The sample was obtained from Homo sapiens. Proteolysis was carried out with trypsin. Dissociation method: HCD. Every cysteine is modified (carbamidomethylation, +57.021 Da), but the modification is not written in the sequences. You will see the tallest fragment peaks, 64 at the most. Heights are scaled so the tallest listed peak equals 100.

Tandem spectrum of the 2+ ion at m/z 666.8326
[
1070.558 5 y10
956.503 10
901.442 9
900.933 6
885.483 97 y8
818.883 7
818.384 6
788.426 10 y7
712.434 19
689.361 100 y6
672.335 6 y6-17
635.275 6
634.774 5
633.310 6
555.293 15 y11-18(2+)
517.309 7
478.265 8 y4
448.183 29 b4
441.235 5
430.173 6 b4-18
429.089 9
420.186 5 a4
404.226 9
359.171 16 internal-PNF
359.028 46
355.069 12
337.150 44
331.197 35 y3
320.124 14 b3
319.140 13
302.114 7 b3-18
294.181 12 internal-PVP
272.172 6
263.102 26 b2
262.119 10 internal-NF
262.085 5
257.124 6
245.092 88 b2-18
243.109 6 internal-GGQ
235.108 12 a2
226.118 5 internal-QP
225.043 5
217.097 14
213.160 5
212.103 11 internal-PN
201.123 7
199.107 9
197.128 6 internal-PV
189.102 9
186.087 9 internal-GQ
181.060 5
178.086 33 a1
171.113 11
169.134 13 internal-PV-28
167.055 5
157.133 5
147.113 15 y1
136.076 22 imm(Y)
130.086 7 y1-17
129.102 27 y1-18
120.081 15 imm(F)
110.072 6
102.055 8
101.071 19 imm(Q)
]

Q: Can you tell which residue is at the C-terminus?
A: The residue is lysine (K).

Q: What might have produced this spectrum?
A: (ac)-YGGQPVPNFPSK (firm)

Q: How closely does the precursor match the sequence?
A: Expected m/z 666.8328; deviation -0.3 ppm.

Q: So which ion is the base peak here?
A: The peak at m/z 689.361 belongs to y6, i.e. the last 6 residues (PNFPSK), charge 1+.

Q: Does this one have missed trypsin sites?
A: No missed sites.